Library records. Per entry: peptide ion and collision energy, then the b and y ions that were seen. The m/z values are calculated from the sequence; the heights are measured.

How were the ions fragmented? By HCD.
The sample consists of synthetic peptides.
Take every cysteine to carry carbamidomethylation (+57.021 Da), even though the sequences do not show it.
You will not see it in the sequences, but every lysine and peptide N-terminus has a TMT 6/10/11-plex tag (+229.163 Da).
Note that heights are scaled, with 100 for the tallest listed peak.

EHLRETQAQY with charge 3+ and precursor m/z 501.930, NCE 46
182.081|74 <y1>
248.639|13 <b2²⁺>
359.213|58 <b1>
383.232|34 <b4²⁺>
447.753|23 <b5²⁺>
496.272|100 <b2>
498.277|35 <b6²⁺>
562.307|42 <b7²⁺>
597.825|5 <b8²⁺>
609.356|44 <b3>
995.547|10 <b6>
1008.511|4 <y8>
1123.606|5 <b7>

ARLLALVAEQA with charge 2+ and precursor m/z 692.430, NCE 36
218.114|26 <y2>
301.207|2 <b1>
347.156|3 <y3>
377.760|12 <b5²⁺>
418.193|2 <y4>
434.303|47 <b6²⁺>
457.308|3 <b2>
483.837|77 <b7²⁺>
519.355|79 <b8²⁺>
570.393|16 <b3>
583.877|100 <b9²⁺>
647.906|40 <b10²⁺>
754.514|8 <b5>
867.598|20 <b6>
966.666|19 <b7>
1037.703|15 <b8>
1166.746|22 <b9>

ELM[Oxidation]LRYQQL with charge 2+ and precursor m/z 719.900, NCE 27
260.160|18 <y2>
359.213|45 <b1>
444.762|27 <b5²⁺>
472.297|18 <b2>
526.294|18 <b6²⁺>
590.323|18 <b7²⁺>
619.332|18 <b3>
654.353|100 <b8²⁺>
707.383|9 <y5>
732.416|9 <b4>
820.468|9 <y6>
1080.587|27 <y8>

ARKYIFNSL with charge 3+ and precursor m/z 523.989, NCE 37
132.102|42 <y1>
219.134|52 <y2>
229.158|7 <b2²⁺>
301.207|5 <b1>
407.787|8 <b3²⁺>
489.318|13 <b4²⁺>
545.860|31 <b5²⁺>
619.395|42 <b6²⁺>
676.416|100 <b7²⁺>
719.932|17 <b8²⁺>

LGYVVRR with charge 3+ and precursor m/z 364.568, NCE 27
166.114|4 <y2²⁺>
175.119|83 <y1>
215.648|10 <y3²⁺>
265.182|6 <y4²⁺>
331.220|7 <y2>
343.254|8 <b1>
375.224|21 <y6²⁺>
400.276|61 <b2>
430.288|19 <y3>
459.292|56 <b6²⁺>
563.339|100 <b3>
662.407|33 <b4>
761.476|9 <b5>

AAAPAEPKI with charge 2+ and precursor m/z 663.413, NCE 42
301.207|61 <b1>
372.244|100 <b2>
442.276|4 <y6²⁺>
443.282|82 <b3>
489.360|6 <y2>
540.334|6 <b4>
586.413|96 <y3>
597.866|6 <b8²⁺>
611.371|14 <b5>
715.455|9 <y4>
740.414|25 <b6>
786.492|4 <y5>
883.545|26 <y6>
954.582|5 <y7>
1025.619|4 <y8>

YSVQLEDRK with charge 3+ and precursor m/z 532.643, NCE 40
266.692|100 <y2²⁺>
324.206|68 <y3²⁺>
376.276|55 <y1>
388.727|3 <y4²⁺>
393.234|34 <b1>
445.269|5 <y5²⁺>
480.266|68 <b2>
509.298|6 <y6²⁺>
532.377|13 <y2>
558.832|8 <y7²⁺>
579.334|68 <b3>
602.348|28 <y8²⁺>
610.827|7 <b8²⁺>
647.404|5 <y3>
707.393|63 <b4>
776.446|6 <y4>
820.477|15 <b5>
889.530|6 <y5>
949.519|12 <b6>
1017.589|5 <y6>
1064.546|16 <b7>
1116.657|2 <y7>
1203.689|6 <y8>

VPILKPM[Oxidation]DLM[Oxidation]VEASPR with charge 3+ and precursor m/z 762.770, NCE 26
175.119|3 <y1>
272.172|4 <y2>
329.239|100 <b1>
359.204|1 <y3>
430.241|16 <y4>
505.362|32 <b5²⁺>
539.375|2 <b3>
559.283|2 <y5>
627.406|2 <b7²⁺>
639.297|3 <y11²⁺>
652.460|2 <b4>
658.352|1 <y6>
684.920|28 <b8²⁺>
814.980|2 <b10²⁺>
817.926|3 <y12²⁺>
864.514|1 <b11²⁺>
874.468|2 <y13²⁺>
918.471|11 <y8>
929.035|9 <b12²⁺>
964.554|3 <b13²⁺>
979.536|58 <y15²⁺>
1008.070|3 <b14²⁺>
1009.717|1 <b5>
1056.596|2 <b15²⁺>
1277.586|4 <y11>

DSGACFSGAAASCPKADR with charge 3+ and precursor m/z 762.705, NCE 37
175.119|100 <y1>
290.146|9 <y2>
345.197|43 <b1>
361.183|9 <y3>
408.250|27 <y5²⁺>
432.229|17 <b2>
488.266|14 <y6²⁺>
489.251|20 <b3>
531.782|14 <y7²⁺>
560.288|56 <b4>
567.300|24 <y8²⁺>
602.819|24 <y9²⁺>
638.337|9 <y10²⁺>
666.848|22 <y11²⁺>
710.364|15 <y12²⁺>
720.318|77 <b5>
815.494|33 <y5>
863.914|14 <y14²⁺>
867.387|21 <b6>
899.432|6 <y15²⁺>
927.943|10 <y16²⁺>
954.419|14 <b7>
963.466|8 <b15²⁺>
971.459|34 <y17²⁺>
975.524|10 <y6>
1011.440|25 <b8>
1056.498|47 <b17²⁺>
1062.556|24 <y7>
1082.477|19 <b9>
1133.594|24 <y8>
1204.631|21 <y9>
1332.689|10 <y11>
1419.721|10 <y12>

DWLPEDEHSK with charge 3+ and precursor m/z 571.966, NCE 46
300.687|7 <y3²⁺>
345.197|100 <b1>
376.276|31 <y1>
463.308|79 <y2>
531.276|81 <b2>
600.367|10 <y3>
644.361|44 <b3>
729.409|3 <y4>
741.413|1 <b4>
844.436|2 <y5>
870.456|2 <b5>
973.479|1 <y6>
985.483|8 <b6>
1070.532|2 <y7>

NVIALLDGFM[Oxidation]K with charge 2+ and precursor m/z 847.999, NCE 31
344.213|47 <b1>
376.276|28 <y1>
443.282|81 <b2>
523.311|9 <y2>
556.366|81 <b3>
627.403|69 <b4>
670.380|6 <y3>
727.401|72 <y4>
740.487|69 <b5>
842.428|31 <y5>
853.571|41 <b6>
955.512|31 <y6>
968.598|100 <b7>
1025.619|12 <b8>
1068.596|25 <y7>
1139.633|41 <y8>
1172.688|12 <b9>
1252.717|41 <y9>
1319.723|6 <b10>
1351.786|9 <y10>

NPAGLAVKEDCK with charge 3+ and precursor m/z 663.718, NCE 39
344.213|100 <b1>
376.276|11 <y1>
441.266|7 <b2>
512.303|10 <b3>
536.306|47 <y2>
569.324|21 <b4>
605.390|7 <b8²⁺>
618.855|8 <y6²⁺>
651.333|12 <y3>
654.373|13 <y7²⁺>
669.911|4 <b9²⁺>
682.409|13 <b5>
710.915|4 <y8²⁺>
727.424|20 <b10²⁺>
739.426|13 <y9²⁺>
753.446|13 <b6>
774.945|6 <y10²⁺>
780.376|14 <y4>
807.440|1 <b11²⁺>
823.471|51 <y11²⁺>
852.514|6 <b7>
1137.634|4 <y5>
1236.702|2 <y6>
1307.739|2 <y7>
1477.845|2 <y9>

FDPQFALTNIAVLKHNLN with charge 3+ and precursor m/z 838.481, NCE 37
246.145|2 <y2>
360.188|3 <y3>
377.239|9 <b1>
427.756|3 <y5²⁺>
484.298|5 <y6²⁺>
492.266|97 <b2>
497.247|22 <y4>
533.832|5 <y7²⁺>
569.351|6 <y8²⁺>
589.318|3 <b3>
625.893|3 <y9²⁺>
682.914|1 <y10²⁺>
717.377|100 <b4>
733.438|3 <y11²⁺>
854.505|26 <y5>
864.445|38 <b5>
935.482|64 <b6>
967.589|22 <y6>
1009.098|10 <b14²⁺>
1011.589|2 <y16²⁺>
1048.567|21 <b7>
1066.657|17 <y7>
1077.627|2 <b15²⁺>
1137.694|25 <y8>
1149.614|7 <b8>
1250.778|4 <y9>
1263.657|11 <b9>
1364.821|3 <y10>
1376.741|3 <b10>
1447.778|1 <b11>
1465.869|2 <y11>